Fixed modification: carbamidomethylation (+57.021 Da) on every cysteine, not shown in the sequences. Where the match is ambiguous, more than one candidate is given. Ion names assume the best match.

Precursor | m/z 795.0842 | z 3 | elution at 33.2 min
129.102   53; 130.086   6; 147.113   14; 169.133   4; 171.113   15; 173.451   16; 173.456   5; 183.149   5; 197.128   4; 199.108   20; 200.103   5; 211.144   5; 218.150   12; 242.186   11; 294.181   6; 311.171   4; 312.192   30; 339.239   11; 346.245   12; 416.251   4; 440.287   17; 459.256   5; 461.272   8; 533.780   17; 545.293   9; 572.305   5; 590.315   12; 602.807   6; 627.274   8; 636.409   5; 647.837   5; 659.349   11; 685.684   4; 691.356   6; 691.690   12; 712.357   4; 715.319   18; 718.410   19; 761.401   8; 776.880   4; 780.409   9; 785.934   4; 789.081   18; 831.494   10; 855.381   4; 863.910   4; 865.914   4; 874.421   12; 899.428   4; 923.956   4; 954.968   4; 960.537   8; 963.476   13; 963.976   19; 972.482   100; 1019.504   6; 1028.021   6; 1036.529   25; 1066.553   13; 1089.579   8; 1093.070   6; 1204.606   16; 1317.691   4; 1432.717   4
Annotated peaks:
147.113 y1
218.150 y2
346.245 y3
461.272 y4
590.315 y5
718.410 y6
831.494 y7
416.251 y7 2+
960.537 y8
1089.579 y9
545.293 y9 2+
1204.606 y10
602.807 y10 2+
1317.691 y11
659.349 y11 2+
1432.717 y12
874.421 y15 2+
923.956 y16 2+
972.482 y17 2+
1036.529 y18 2+
691.356 y18 3+
1093.070 y19 2+
761.401 y20 3+
199.108 b2
312.192 b3
440.287 b4
636.409 b6
1066.553 b10
533.780 b10 2+
647.837 b12 2+
712.357 b13 2+
776.880 b14 2+
1019.504 b18 2+
129.102 y1-H2O
130.086 y1-NH3
572.305 y5-H2O
865.914 y15-NH3 2+
963.476 y17-H2O 2+
963.976 y17-NH3 2+
1028.021 y18-NH3 2+
294.181 b3-H2O
171.113 a2
789.081 parent-H2O 3+
169.133 int. PV-CO
183.149 int. PI-CO
197.128 int. PV
211.144 int. PI
242.186 int. IK
311.171 int. PVN
339.239 int. PIK
627.274 int. PVNNSD
691.690 y18 3+ isotope
Ranked matches:
1) TPIKPVNNSDIDEEIKEDKAK [very high]
Formula: C102H171N27O38
Theoretical neutral mass: 2382.2278 Da
Bonds covered: 18 of 20
Protein match: Chaperone protein HtpG (htpG, A0AA86AMI3)
Protein positions: 476-496

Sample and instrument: Species listed for the study: Sulfurospirillum multivorans and Sulfurospirillum cavolei NBRC 109482. Sample conditions: material: cells; extract: crude extract, short SDS gel cleanup. Enzyme: trypsin. Precursors were fragmented using HCD; instrument: Orbitrap Fusion.